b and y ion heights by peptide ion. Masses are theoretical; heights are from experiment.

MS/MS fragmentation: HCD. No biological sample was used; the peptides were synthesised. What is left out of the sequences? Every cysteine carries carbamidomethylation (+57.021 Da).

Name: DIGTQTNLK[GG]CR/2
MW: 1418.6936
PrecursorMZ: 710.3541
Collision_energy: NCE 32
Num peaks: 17
175.119 10 y1
229.118 28 b2
286.140 12 b3
335.150 34 y2
387.187 11 b4
453.235 2 y6++
517.264 4 y7++
567.788 4 y8++
577.287 39 y3
596.299 9 y9++
616.294 3 b6
690.372 26 y4
804.414 52 y5
905.462 100 y6
1033.521 48 y7
1134.568 12 y8
1191.590 58 y9

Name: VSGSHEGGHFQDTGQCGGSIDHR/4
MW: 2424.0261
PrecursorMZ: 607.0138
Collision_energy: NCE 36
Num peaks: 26
156.593 2 y2++
175.119 19 y1
187.108 3 b2
270.648 4 y4++
312.178 100 y2
314.164 3 y5++
342.675 4 y6++
371.186 5 y7++
424.686 4 b9++
427.205 14 y3
451.201 3 y8++
468.220 3 b5
498.220 8 b10++
540.289 11 y4
562.249 8 b11++
619.763 22 b12++
627.321 12 y5
670.287 16 b13++
684.342 24 y6
698.797 21 b14++
741.364 40 y7
762.827 9 b15++
848.365 8 b9
901.394 17 y8
1086.474 3 y10
1238.518 3 b12

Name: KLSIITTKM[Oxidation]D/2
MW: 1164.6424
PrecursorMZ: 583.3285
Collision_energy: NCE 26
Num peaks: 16
242.186 31 b2
281.080 45 y2
329.218 5 b3
409.175 15 y3
442.302 17 b4
510.223 15 y4
516.810 14 b9++
555.386 23 b5
611.271 51 y5
656.434 9 b6
724.355 40 y6
757.482 15 b7
837.439 11 y7
885.577 72 b8
924.471 100 y8
1037.555 38 y9

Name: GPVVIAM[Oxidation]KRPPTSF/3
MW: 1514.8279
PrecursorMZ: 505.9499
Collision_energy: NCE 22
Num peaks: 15
155.081 51 b2
166.086 21 y1
253.118 12 y2
254.150 33 b3
353.218 10 b4
466.302 3 b5
484.789 4 b9++
490.255 3 y8++
525.774 15 y9++
548.271 4 y5
582.316 48 y10++
631.850 100 y11++
632.366 78 b12++
675.882 19 b13++
681.384 75 y12++

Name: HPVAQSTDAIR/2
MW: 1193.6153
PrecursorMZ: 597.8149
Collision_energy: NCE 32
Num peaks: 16
175.119 16 y1
235.119 66 b2
334.187 5 b3
359.240 32 y3
405.224 4 b4
474.267 2 y4
529.285 68 y10++
533.283 1 b5
575.315 5 y5
662.347 20 y6
790.405 18 y7
836.390 5 b8
861.442 100 y8
907.427 3 b9
960.511 68 y9
1057.564 79 y10

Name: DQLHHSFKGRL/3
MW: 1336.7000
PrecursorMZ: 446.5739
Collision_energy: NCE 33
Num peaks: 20
132.102 3 y1
237.163 4 y4++
244.093 75 b2
288.203 1 y2
310.698 7 y5++
316.151 4 b5++
345.224 35 y3
354.214 26 y6++
359.667 5 b6++
422.743 92 y7++
473.319 36 y4
491.272 100 y8++
494.236 8 b4
547.815 66 y9++
611.844 1 y10++
620.388 19 y5
631.295 4 b5
707.420 41 y6
718.327 2 b6
844.479 33 y7

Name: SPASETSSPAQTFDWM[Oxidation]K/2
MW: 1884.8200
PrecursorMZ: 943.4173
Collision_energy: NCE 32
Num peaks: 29
147.113 9 y1
185.092 96 b2
256.129 100 b3
294.148 43 y2
343.161 47 b4
472.204 41 b5
480.228 45 y3
570.263 6 y9++
573.251 27 b6
595.254 39 y4
660.284 60 b7
742.323 27 y5
747.316 23 b8
843.371 39 y6
844.368 6 b9
899.901 4 y16++
915.405 6 b10
971.429 12 y7
1042.466 12 y8
1043.464 3 b11
1139.519 100 y9
1144.512 5 b12
1226.551 34 y10
1313.583 42 y11
1406.607 3 b14
1414.631 35 y12
1543.673 11 y13
1630.705 14 y14
1701.742 7 y15

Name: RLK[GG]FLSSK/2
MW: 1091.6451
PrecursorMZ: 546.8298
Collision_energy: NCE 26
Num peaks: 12
147.113 62 y1
234.145 72 y2
321.177 66 y3
386.745 10 b5++
430.261 7 b6++
434.261 12 y4
512.330 10 b3
581.329 9 y5
659.399 22 b4
772.483 100 b5
859.515 98 b6
946.547 95 b7

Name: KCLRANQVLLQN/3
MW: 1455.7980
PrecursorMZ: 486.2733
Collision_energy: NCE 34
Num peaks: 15
133.061 78 y1
261.119 7 y2
372.203 4 b6++
436.232 57 b7++
485.766 100 b8++
528.301 30 y9++
542.308 73 b9++
558.318 3 b4
584.844 7 y10++
598.850 13 b10++
662.880 1 b11++
871.457 11 b7
970.525 12 b8
1083.609 11 b9
1196.693 3 b10

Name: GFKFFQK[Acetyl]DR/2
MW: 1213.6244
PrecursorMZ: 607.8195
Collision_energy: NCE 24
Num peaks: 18
175.119 12 y1
205.097 3 b2
290.146 4 y2
333.192 14 b3
441.727 1 y6++
460.251 12 y3
463.250 1 b7++
480.261 33 b4
505.775 86 y7++
579.309 7 y8++
588.310 26 y4
627.329 12 b5
735.378 68 y5
755.388 5 b6
882.447 100 y6
925.493 3 b7
1010.542 10 y7
1040.520 9 b8